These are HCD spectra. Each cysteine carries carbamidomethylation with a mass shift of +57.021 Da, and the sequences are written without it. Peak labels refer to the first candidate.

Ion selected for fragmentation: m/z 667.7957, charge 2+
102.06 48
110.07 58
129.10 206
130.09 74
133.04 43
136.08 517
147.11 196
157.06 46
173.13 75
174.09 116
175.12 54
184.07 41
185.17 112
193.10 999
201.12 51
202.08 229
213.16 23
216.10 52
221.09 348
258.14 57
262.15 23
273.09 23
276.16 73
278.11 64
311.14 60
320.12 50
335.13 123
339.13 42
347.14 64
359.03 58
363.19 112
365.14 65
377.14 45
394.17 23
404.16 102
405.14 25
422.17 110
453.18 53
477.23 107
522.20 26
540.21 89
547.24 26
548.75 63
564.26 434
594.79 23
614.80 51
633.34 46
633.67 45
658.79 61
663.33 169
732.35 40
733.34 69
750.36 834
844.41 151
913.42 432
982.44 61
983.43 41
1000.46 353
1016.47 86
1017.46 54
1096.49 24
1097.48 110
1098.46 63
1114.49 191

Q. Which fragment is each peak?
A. imm E 102.06; y1-H2O+ 129.10; y1-NH3+ 130.09; imm Y 136.08; y1+ 147.11; int. NS-CO 174.09; int. NS-H2O 184.07; a2+ 193.10; int. NS 202.08; b2+ 221.09; y2-H2O+ 258.14; y2+ 276.16; int. YN 278.11; b3+ 335.13; int. YNS-H2O 347.14; y3+ 363.19; int. YNS 365.14; a4+ 394.17; b4-H2O+ 404.16; b4-NH3+ 405.14; b4+ 422.17; y4+ 477.23; y5-NH3+ 547.24; y10-H2O++ 548.75; y5+ 564.26; precursor-H2O++ 658.79; y6+ 663.33; y7-H2O+ 732.35; y7-NH3+ 733.34; y7+ 750.36; y8+ 913.42; y9-H2O+ 982.44; y9-NH3+ 983.43; y9+ 1000.46; y10-H2O+ 1096.49; y10-NH3+ 1097.48; y10+ 1114.49

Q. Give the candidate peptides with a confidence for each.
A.
  GYNSYSVSNSEK (confident, 99%)

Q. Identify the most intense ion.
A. m/z 193.10 is assigned as a2+, that is, the first 2 residues (GY), charge 1+, minus CO.

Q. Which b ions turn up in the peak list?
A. b2, b3 and b4.